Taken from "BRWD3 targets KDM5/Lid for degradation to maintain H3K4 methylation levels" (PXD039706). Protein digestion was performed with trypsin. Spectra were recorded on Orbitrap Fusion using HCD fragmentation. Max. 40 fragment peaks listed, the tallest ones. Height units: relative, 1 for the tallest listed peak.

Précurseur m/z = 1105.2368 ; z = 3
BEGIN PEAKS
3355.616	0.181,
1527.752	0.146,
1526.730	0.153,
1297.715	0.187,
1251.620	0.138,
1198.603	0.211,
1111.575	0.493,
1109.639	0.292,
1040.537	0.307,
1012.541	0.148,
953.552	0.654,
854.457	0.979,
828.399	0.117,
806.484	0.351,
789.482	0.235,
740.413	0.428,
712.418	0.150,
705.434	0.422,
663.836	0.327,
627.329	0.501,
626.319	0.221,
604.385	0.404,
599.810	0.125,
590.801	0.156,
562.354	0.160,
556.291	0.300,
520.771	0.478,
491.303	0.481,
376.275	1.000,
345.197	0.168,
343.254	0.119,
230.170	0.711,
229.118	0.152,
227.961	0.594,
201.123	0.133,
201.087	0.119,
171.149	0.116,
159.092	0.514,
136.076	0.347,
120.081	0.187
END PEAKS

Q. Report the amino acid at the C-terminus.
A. Lysine [K].

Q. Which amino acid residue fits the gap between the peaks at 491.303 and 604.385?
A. The spacing comes out at 113.082. That corresponds to leucine or isoleucine (L/I), residue mass 113.084.

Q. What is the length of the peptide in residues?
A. 27 residues in total.

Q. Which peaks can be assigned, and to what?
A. y1 (376.275); y2 (491.303); y3 (604.385); y4 (705.434); y5 (806.484); y6 (953.552); y8 (1109.639); y10 (1297.715); b1 (345.197); b4 (627.329); b5 (740.413); b6 (854.457); b7 (1040.537); b8 (1111.575); b9 (1198.603); b13 (1526.730); b10-H2O (1251.620); a5 (712.418); a7 (1012.541); internal-AE (201.087); internal-VE-CO (201.123); internal-VE (229.118); imm F (120.081); imm Y (136.076); imm W (159.092); cleaved tag (230.170)

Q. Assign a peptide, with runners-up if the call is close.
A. (+229.16)-DPANINWASAGAEYVVESTGVFTTIDK(+229.16)
Est. probability: 99%

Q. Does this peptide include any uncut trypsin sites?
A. Zero missed sites.